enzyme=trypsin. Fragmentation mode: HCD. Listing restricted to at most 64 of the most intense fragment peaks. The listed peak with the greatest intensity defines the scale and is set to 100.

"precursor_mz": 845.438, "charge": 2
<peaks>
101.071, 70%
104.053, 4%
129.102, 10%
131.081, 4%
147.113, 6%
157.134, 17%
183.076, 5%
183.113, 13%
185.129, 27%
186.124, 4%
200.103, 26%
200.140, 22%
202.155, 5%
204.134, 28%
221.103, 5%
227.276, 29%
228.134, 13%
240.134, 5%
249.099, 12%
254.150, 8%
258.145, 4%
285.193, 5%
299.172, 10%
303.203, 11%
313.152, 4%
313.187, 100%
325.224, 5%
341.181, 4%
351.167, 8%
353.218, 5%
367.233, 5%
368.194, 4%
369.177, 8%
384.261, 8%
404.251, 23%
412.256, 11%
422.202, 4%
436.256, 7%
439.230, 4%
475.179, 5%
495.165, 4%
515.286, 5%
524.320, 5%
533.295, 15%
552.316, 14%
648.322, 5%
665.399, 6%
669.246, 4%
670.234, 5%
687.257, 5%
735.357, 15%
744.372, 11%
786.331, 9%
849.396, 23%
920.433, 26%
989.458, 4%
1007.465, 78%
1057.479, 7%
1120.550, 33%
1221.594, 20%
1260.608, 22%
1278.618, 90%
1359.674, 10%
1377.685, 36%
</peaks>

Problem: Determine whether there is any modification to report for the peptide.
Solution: The answer is no.

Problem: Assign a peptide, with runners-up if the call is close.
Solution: {"IAQVGTISANSDETVGK": "99%"}

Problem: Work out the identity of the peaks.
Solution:
101.07  immonium Q
129.10  y1-H2O+
147.11  y1+
157.13  a2+
185.13  b2+
186.12  y2-H2O+
200.10  internal-AQ
200.14  internal-QV-CO
204.13  y2+
228.13  internal-QV
240.13  internal-VGT-H2O
258.15  internal-VGT
285.19  a3+
299.17  internal-AQV
303.20  y3+
313.19  b3+
384.26  a4+
404.25  y4+
412.26  b4+
515.29  y5-H2O+
533.30  y5+
552.32  b6-H2O+
648.32  y6+
665.40  b7-H2O+
735.36  y7+
744.37  y15-H2O++
849.40  y8+
920.43  y9+
989.46  y10-H2O+
1007.47  y10+
1120.55  y11+
1221.59  y12+
1260.61  y13-H2O+
1278.62  y13+
1359.67  y14-H2O+
1377.69  y14+

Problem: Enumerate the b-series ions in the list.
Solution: b2, b3 and b4.

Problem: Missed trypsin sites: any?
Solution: It has none.